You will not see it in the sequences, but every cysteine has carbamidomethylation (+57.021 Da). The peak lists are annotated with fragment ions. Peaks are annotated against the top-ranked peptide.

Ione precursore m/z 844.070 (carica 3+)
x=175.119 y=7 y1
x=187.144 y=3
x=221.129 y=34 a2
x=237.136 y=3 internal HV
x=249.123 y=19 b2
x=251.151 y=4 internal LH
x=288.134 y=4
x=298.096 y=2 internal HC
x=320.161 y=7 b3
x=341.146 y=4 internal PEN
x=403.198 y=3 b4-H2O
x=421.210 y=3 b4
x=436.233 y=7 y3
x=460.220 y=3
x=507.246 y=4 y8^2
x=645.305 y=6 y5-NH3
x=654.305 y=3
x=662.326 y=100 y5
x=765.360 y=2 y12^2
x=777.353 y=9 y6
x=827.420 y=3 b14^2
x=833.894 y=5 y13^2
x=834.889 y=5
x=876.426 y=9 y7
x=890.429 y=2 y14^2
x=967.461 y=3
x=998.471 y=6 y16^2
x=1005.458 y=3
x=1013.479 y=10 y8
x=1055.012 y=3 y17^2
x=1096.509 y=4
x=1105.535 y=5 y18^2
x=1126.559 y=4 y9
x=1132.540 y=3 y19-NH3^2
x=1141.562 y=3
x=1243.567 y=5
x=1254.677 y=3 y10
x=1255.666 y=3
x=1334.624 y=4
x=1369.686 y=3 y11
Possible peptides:
#1 TFATLSELHCDKLHVDPENFR isolated at M+1 | 0.90
Mods: only the fixed ones
Elemental formula: C111H169N31O35S
Matched intensity: 86%
Bonds covered: 16 of 20
Observed mass: 2529.188 Da (M+1 peak)

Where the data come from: Species sampled: Homo sapiens. Recorded for this sample: material: lung tissue; clinical group: adjacent non-tumor lung; method: label-free LC-MS/MS, Q Exactive, basic reversed-phase fractionation; fraction: bRPLC fraction 12. Note that fragmentation was by HCD.